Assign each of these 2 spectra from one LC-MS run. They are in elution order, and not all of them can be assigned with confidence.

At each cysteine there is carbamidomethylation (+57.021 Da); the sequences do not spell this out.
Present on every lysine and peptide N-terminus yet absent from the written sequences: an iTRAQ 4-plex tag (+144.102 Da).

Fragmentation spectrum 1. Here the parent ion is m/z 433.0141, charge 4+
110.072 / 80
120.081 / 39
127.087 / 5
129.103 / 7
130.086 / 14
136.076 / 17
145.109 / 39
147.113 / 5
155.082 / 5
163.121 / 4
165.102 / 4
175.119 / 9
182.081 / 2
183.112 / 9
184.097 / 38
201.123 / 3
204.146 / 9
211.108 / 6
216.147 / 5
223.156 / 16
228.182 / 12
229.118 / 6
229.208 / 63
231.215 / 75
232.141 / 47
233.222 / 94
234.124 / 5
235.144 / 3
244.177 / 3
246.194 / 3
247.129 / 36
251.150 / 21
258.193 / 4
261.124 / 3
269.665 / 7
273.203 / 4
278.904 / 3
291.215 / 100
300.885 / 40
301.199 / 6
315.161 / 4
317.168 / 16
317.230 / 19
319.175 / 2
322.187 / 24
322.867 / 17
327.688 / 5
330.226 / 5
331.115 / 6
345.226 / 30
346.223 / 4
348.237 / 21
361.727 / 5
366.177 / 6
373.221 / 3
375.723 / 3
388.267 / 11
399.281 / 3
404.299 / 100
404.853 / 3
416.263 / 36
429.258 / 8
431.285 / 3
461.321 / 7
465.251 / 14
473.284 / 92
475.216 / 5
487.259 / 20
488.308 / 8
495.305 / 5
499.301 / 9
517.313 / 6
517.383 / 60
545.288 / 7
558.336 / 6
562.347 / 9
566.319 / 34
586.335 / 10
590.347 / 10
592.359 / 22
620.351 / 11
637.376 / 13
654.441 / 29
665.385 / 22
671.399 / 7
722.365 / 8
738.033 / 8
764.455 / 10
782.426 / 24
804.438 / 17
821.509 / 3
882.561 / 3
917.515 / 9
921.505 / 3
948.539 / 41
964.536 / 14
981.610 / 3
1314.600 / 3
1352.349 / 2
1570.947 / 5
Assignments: -
Proposed peptide: unassigned

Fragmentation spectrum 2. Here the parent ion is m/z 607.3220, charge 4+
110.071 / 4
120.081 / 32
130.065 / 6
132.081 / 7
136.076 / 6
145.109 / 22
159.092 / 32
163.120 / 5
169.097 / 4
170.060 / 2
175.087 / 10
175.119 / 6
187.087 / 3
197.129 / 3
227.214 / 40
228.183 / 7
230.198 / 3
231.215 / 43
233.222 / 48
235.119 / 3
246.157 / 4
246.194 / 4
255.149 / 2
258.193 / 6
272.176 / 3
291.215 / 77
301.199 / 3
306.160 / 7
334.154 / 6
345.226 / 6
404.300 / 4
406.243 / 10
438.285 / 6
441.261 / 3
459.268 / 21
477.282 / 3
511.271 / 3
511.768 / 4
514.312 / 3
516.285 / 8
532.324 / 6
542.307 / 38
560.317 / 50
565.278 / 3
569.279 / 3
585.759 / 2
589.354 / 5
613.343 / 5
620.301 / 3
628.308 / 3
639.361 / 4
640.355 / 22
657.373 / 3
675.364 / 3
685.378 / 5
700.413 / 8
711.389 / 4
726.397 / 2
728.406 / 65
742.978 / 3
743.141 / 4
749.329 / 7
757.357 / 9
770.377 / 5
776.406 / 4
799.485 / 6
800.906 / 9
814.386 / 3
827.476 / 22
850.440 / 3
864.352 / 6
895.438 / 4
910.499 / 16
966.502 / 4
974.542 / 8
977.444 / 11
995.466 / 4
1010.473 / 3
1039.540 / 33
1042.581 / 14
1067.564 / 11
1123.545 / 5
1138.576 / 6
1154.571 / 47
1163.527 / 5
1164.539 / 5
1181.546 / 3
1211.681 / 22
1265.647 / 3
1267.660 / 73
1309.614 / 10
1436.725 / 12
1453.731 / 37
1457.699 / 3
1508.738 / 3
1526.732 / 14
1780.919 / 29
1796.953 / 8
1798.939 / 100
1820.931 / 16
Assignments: -
Proposed peptide: no peptide assigned
Some peaks fit a peptide that may have been co-isolated: LSNTPAVFWLDENRPHDK, charge 4, m/z 607.57; its peaks: 291.215 y1; 345.226 b2; 406.243 y2; 459.268 b3; 560.317 b4; 640.355 y4; 657.373 b5; 728.406 b6; 827.476 b7; 910.499 y6; 974.542 b8; 1039.540 y7; 1154.571 y8; 1453.731 y10

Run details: The material is from Neisseria gonorrhoeae. Sample conditions: material: cells; medium: GC agar; time: 20 h growth; extract: whole-cell lysate, tryptic peptides; itraq channels: reference strain ATCC 49226 (114) and three cephalosporin-resistant clinical isolates (115, 116, 117). Proteolysis: trypsin. Mass spectrometer used: Q Exactive.